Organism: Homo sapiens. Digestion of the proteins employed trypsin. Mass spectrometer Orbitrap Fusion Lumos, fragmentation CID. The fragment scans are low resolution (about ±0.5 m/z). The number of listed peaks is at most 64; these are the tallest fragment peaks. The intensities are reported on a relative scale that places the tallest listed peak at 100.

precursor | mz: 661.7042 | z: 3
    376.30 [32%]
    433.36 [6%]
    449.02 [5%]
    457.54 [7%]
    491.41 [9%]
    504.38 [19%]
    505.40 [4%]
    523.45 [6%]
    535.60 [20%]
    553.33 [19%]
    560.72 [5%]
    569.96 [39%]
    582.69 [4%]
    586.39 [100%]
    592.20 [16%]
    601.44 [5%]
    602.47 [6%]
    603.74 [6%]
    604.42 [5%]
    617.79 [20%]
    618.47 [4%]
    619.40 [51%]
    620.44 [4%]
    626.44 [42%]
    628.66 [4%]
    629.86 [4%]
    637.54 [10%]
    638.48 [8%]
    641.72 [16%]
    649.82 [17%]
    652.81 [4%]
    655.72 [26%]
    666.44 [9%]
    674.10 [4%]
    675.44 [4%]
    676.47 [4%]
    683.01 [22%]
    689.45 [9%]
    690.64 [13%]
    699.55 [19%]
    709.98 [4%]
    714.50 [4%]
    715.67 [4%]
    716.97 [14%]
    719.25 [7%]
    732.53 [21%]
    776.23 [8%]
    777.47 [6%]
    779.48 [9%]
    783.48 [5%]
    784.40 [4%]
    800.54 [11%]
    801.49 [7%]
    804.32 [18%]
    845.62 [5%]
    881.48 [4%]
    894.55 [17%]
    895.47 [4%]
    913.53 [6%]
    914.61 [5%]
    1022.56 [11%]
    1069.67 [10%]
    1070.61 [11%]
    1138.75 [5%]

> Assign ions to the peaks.
- y1 +K[TMT6plex], 376.30
- y2 +Q, 504.38
- y3 +D, 619.40
- y4 +L, 732.53
- y5 +L, 845.62
- y10 2+, 699.55
- b3 +[TMT6plex]-C[Carbamidomethyl]PV, 586.39
- b6 +PPT, 881.48
- b8 +QE, 1138.75
- b8 2+, 569.96
- b9 2+ +L, 626.44
- b10 2+ +L, 683.01
- b12 2+ +DQ, 804.32
- y3-H2O, 601.44
- y4-H2O, 714.50
- y10-H2O 2+, 690.64
- prec-H2O 3+, 655.72
- y3 isotope, 620.44

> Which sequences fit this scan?
[TMT6plex]-C[Carbamidomethyl]PVPPTQELLDQK[TMT6plex]
Chance of being right: 99%

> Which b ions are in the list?
b3, b6, b8, b9, b10 and b12.

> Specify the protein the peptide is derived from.
Protein mono-ADP-ribosyltransferase PARP9 (PARP9, Q8IXQ6), residues 646 to 658.

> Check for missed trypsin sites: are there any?
The peptide contains none.